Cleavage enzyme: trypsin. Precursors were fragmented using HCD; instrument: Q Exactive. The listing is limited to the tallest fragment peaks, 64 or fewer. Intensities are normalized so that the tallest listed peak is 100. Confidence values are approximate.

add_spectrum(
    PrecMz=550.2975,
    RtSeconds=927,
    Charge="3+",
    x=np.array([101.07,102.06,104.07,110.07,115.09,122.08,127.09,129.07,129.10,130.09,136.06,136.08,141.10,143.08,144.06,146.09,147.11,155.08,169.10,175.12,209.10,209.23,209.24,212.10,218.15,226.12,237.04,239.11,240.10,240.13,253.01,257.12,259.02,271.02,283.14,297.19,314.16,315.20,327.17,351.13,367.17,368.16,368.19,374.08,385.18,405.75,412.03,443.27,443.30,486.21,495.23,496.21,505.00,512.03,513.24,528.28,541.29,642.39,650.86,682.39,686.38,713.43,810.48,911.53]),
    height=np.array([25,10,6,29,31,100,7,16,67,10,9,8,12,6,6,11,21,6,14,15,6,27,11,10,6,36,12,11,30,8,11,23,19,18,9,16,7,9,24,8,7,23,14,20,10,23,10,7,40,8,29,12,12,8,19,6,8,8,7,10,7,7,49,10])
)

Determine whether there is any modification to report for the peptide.
None.

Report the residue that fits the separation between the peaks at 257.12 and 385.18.
The observed gap, 128.06, agrees with the residue mass of glutamine (Q), 128.06.

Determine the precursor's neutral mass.
M = (m/z − 1.00728) × 3 = 1647.871 Da.

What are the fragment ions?
y1 147.11, y4 443.30, y6 642.39, y7 713.43, y8 810.48, y8(2+) 405.75, y9 911.53, b2 257.12, b3 385.18, b4 513.24, y1-H2O 129.10, y1-NH3 130.09, b2-H2O 239.11, b2-NH3 240.10, b3-H2O 367.17, b3-NH3 368.16, b4-H2O 495.23, b4-NH3 496.21, a1 101.07, internal PAA 240.13, internal PAK 297.19, internal PQT 327.17, internal PAAQ 368.19

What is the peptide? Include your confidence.
1. QQQQPQTPAAQPAKK, high, 99%

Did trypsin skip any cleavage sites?
Missed cleavage count: 1; located after K14.

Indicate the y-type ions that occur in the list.
y1, y4, y6, y7, y8 and y9.

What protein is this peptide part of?
MICOS complex subunit MIC60 (BOX15_Mlig021598g1, A0A267FQU1), residues 153 to 167; number of other genes with the same peptide: 2.